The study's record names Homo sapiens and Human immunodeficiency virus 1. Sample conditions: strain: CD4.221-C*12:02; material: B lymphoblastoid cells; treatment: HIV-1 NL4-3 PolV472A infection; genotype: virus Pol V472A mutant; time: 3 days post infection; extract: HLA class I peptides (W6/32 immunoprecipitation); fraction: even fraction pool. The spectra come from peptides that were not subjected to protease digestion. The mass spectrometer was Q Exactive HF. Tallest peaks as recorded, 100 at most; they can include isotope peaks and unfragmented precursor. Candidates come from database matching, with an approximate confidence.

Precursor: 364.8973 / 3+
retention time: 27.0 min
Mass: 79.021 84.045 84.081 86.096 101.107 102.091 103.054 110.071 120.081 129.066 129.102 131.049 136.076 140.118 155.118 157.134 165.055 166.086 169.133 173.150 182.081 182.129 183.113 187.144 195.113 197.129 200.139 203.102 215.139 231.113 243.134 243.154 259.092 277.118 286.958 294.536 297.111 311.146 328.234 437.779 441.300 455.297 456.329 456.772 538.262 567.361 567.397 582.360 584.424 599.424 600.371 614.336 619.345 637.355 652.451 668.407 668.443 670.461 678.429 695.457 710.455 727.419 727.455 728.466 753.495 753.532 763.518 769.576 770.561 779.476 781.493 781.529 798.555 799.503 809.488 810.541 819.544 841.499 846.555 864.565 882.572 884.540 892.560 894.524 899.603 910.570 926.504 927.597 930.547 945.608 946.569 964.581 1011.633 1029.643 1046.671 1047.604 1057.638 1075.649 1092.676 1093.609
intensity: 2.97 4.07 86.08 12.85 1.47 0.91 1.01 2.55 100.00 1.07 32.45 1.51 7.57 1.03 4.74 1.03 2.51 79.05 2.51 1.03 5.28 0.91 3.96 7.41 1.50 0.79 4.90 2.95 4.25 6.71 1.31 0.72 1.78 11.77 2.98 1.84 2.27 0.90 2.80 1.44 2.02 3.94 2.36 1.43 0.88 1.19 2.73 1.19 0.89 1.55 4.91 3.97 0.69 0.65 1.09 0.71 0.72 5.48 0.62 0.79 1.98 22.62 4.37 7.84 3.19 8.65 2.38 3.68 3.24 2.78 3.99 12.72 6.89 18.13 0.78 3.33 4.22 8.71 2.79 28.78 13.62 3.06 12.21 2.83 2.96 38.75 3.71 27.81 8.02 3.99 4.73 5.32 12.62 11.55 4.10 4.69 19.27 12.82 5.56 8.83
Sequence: KAKKKTLEF (99%)
Calculated monoisotopic mass: 1091.6703 Da | Mass error: -0.2 ppm | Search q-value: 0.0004 | Source protein: Intersectin-1 (ITSN1, Q15811) | Location: 472-480 | Species: Homo sapiens | Residues the ladder does not order: T6-L7
What each peak is: 120.081 = imm. F | 84.081 = imm. K-NH3 | 166.086 = y_1 | 910.570 = b_8-NH3 | 927.597 = b_8 | 86.096 = imm. L/I | 781.529 = b_7-NH3 | 277.118 = y_2-H2O | 187.144 = int. TL-CO | 798.555 = b_7 | 1092.676 = prec | 964.581 = y_8 | 200.139 = b_2 | 946.569 = y_8-H2O | 215.139 = int. TL | 84.045 = imm. E-H2O | 183.113 = b_2-NH3 | 455.297 = b_8-H2O++ | 770.561 = a_7 | 899.603 = a_8 | 328.234 = b_3 | 567.397 = b_5-NH3 | 456.329 = b_4 | 101.107 = a_1 | 243.134 = int. LE | 182.129 = b_2-H2O | 584.424 = b_5 | 197.129 = int. TL-H2O | 668.443 = b_6-NH3 | 619.345 = y_5-H2O | 637.355 = y_5